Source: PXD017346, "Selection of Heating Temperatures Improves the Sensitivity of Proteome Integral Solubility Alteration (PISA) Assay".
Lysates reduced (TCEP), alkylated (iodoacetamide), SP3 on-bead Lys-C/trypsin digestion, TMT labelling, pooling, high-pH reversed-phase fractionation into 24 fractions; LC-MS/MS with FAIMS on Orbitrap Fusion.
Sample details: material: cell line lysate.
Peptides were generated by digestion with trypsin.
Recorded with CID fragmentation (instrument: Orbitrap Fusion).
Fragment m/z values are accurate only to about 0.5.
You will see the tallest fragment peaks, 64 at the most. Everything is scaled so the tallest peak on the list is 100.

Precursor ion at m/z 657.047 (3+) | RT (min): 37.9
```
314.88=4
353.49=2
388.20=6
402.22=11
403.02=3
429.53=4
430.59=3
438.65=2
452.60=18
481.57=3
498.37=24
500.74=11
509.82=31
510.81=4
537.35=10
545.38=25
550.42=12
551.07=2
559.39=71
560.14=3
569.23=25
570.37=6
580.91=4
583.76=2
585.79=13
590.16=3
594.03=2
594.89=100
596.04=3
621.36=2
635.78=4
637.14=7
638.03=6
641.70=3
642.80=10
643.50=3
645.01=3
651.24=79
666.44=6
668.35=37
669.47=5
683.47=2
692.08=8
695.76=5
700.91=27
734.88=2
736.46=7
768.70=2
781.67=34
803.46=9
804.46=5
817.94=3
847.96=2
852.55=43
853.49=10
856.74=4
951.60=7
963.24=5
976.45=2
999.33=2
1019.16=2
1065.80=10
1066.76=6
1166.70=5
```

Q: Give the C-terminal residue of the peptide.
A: R = arginine.

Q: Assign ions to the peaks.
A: 594.89 b8++, 559.39 b7++, 852.55 y8+, 668.35 y6+, 781.67 y7+, 509.82 b6++, 700.91 b10++, 569.23 y5+, 498.37 y4+, 452.60 b5++, 585.79 b8-H2O++, 550.42 b7-H2O++, 402.22 b4++, 853.49 y8+ 13C, 1065.80 y10+, 642.80 b9-NH3++ or b9-H2O++, 803.46 b4+, 692.08 b10-H2O++, 951.60 y9+, 736.46 b11++, 666.44 b3+, 1066.76 y10+ 13C, 570.37 y5+ 13C, 669.47 y6+ 13C, 804.46 b4+ 13C, 1166.70 y11+

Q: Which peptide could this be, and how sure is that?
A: [TMT6plex]-C[Carbamidomethyl]YLHTNVALVAPLLR 99%

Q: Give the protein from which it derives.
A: Vam6/Vps39-like protein (VPS39, Q96JC1), residues 467 to 481.